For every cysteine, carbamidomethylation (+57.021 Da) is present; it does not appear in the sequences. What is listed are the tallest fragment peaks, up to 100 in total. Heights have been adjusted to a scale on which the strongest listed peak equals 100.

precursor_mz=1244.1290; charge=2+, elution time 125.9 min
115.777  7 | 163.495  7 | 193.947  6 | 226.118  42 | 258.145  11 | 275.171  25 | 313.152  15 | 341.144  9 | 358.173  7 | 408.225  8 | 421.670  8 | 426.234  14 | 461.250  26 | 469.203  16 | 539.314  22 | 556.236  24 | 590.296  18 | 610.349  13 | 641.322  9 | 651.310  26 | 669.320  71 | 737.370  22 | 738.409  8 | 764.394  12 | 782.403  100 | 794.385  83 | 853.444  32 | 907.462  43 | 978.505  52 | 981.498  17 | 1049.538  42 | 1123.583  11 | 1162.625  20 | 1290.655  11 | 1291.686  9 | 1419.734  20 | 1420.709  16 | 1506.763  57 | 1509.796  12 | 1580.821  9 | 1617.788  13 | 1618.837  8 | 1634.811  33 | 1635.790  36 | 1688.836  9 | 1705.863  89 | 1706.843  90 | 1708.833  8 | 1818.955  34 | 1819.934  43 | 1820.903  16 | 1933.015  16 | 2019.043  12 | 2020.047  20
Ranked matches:
#1 AGDPQSLIAQSEQLAALGFEWQK, probability 99%
PTMs: none
Precursor mass error: -0.3 ppm
Bonds covered: 17 of 22
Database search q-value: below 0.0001
Measured neutral mass: 2486.243 Da
Stretches of unproven order: A1-P4, E12-Q13, Q22-K23
Ion assignments: {"b8": 782.40, "y15": 1705.86, "y6": 794.39, "b7": 669.32, "y13": 1506.76, "y8": 978.51, "y7": 907.46, "internal PQ": 226.12, "y9": 1049.54, "y16": 1818.96, "y14": 1634.81, "b9": 853.44, "b7-H2O": 651.31, "y3": 461.25, "y2": 275.17, "b6": 556.24, "internal PQSLI": 539.31, "y5": 737.37, "y18 isotope": 2020.05, "y10": 1162.63, "y12": 1419.73, "y4": 590.30, "b10": 981.50, "b14-H2O": 1420.71, "b5": 469.20, "a4": 313.15, "internal PQSL": 426.23, "y14-NH3": 1617.79, "y18": 2019.04, "b8-H2O": 764.39, "y2-NH3": 258.15, "a7": 641.32, "b4": 341.14, "y15-NH3": 1688.84, "b16": 1580.82}

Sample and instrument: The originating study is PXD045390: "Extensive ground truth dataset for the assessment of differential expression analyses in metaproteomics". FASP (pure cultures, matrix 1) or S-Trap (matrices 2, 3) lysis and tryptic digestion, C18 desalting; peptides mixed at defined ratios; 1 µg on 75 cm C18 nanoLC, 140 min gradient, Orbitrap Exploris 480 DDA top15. Enzyme: trypsin. These are HCD spectra acquired on Orbitrap Exploris 480.